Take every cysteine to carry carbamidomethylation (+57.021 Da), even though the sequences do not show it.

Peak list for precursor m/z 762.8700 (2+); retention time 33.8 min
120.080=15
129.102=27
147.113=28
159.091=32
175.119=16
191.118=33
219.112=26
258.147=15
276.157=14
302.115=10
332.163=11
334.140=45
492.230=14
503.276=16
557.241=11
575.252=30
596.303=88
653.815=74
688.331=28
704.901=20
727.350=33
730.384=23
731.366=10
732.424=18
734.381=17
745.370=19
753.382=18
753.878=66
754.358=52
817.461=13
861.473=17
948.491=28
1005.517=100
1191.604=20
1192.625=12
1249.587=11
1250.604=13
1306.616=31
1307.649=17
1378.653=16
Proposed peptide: AFDWGSETKNLEK
Conf.: 99%
Formula: C68H101N17O23
Theoretical neutral mass: 1523.7256 Da
Share of listed intensity explained: 73%
Neutral mass: 1523.725 Da
Stretches of unproven order: T8-K9, N10-L11
What each peak is: 120.080: immonium F | 129.102: y1-H2O | 147.113: y1 | 159.091: immonium W | 191.118: a2 | 219.112: b2 | 258.147: y2-H2O | 276.157: y2 | 302.115: internal DW | 334.140: b3 | 503.276: y4 | 596.303: y10²⁺ | 653.815: y11²⁺ | 727.350: y12²⁺ | 732.424: y6 | 753.878: p-H2O²⁺ | 754.358: p-NH3²⁺ | 861.473: y7 | 948.491: y8 | 1005.517: y9 | 1191.604: y10 | 1249.587: b11 | 1306.616: y11

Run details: Experimental condition: run type: standard. Which fragmentation method? HCD. No biological sample was used; the peptides were synthesised.